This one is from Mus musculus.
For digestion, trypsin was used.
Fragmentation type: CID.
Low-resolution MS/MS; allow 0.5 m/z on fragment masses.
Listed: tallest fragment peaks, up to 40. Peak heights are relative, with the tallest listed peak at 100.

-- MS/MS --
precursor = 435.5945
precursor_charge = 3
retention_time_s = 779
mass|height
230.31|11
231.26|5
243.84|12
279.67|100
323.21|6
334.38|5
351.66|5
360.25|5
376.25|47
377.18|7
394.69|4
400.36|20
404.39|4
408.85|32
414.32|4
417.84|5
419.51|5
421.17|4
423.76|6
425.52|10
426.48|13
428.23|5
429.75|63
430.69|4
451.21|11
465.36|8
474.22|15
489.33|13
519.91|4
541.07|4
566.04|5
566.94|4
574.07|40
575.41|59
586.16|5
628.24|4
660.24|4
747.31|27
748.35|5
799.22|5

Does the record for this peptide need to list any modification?
Yes. On the peptide: a TMT 6/10/11-plex tag on the N-terminus and a TMT 6/10/11-plex tag on K8.

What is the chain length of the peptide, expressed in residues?
It contains 8 residues.

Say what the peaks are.
279.67 (b3²⁺), 323.21 (b4²⁺), 351.66 (b5²⁺), 376.25 (y1), 377.18 (y1+i), 408.85 (b6²⁺), 429.75 (parent-H2O³⁺), 451.21 (y7-H2O²⁺), 465.36 (b7²⁺), 489.33 (y2), 747.31 (y5), 748.35 (y5+i)

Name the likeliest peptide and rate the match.
[+229.1629]-RGDSGNIK[+229.1629] - almost certain, 99%

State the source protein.
Serine/Arginine-related protein 53 (Rsrc1, Q9DBU6), residues 164 to 171.

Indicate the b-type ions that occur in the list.
b3, b4, b5, b6 and b7.